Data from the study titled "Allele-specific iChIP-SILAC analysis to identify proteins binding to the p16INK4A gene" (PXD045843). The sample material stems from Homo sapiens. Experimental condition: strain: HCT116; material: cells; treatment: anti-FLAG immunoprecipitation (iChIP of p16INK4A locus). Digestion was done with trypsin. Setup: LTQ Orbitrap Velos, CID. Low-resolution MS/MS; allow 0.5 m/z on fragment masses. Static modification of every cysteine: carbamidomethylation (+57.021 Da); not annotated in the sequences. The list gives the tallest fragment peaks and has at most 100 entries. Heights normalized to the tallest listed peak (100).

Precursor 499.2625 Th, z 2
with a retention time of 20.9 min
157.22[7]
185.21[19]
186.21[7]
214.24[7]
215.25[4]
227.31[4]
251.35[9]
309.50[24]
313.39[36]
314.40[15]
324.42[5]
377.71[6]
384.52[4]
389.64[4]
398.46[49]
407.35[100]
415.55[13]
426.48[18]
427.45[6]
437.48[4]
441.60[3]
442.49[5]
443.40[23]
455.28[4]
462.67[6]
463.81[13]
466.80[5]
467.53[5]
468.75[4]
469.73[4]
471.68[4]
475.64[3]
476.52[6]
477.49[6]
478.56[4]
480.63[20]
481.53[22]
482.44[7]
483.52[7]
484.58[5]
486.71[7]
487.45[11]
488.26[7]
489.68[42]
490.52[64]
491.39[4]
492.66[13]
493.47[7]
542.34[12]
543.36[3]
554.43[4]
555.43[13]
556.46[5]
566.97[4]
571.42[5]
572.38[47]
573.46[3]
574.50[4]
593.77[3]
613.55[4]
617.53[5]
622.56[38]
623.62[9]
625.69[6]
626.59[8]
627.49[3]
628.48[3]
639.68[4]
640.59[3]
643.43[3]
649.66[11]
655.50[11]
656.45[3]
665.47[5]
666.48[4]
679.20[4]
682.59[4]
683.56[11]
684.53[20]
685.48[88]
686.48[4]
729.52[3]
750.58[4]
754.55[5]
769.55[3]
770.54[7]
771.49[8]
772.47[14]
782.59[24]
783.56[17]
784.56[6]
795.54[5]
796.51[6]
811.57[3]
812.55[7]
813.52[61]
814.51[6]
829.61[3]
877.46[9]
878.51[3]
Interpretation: ALQLEEER(+10) (0.99)
Calculated mass: 996.5115 Da | Mass error: -1.1 ppm | Matched intensity: 44% | Backbone bonds with an ion: 6 of 7 | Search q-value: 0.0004 | Species: Homo sapiens | Order not shown by the fragments: E7-R8
Interpreted peaks: a2+ = 157.22, y1+ or b2+ = 185.21, b3+ = 313.39, y6++ = 407.35, b4+ = 426.48, b4+ 13C = 427.45, y3+ = 443.40, y7++ = 463.81, p-H2O++ = 490.52, b5+ = 555.43, b5+ 13C = 556.46, y4+ = 572.38, y4+ 13C = 573.46, b6+ = 684.53, y5+ = 685.48, y5+ 13C = 686.48, y6+ = 813.52, y6+ 13C = 814.51